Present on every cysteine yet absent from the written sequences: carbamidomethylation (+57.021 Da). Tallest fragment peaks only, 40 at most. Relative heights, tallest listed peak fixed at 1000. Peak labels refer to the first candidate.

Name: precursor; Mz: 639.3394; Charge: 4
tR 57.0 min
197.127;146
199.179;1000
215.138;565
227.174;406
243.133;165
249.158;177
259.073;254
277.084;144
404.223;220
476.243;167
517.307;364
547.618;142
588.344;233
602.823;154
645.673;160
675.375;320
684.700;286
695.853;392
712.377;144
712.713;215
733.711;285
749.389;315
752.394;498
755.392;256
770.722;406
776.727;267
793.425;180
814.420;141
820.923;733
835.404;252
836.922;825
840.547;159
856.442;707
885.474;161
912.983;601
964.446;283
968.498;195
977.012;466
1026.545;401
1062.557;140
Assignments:
m/z 476.243: y5
m/z 885.474: y9
m/z 602.823: y11++
m/z 695.853: y13++
m/z 752.394: y14++
m/z 820.923: y15++
m/z 547.618: y15+++
m/z 856.442: y16++
m/z 912.983: y17++
m/z 977.012: y18++
m/z 1026.545: y19++
m/z 684.700: y19+++
m/z 733.711: y20+++
m/z 776.727: y21+++
m/z 814.420: y22+++
m/z 227.174: b2
m/z 968.498: y18-NH3++
m/z 199.179: a2
m/z 215.138: internal LE-CO
m/z 243.133: internal LE
m/z 259.073: internal EM[Oxidation]-H2O
m/z 277.084: internal EM[Oxidation]
Peptide: LLEM[Oxidation]VQLAHLADRYPAQLSGGQK (99%)
Modifications: oxidation on M4; Calculated monoisotopic mass: 2553.3373 Da; Precursor mass error: -3.5 ppm; Intensity explained: 63%; Backbone bonds with an ion: 13 of 22; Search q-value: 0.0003; Neutral mass: 2553.328 Da

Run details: Protease: trypsin. Instrument: Orbitrap Fusion Lumos, HCD.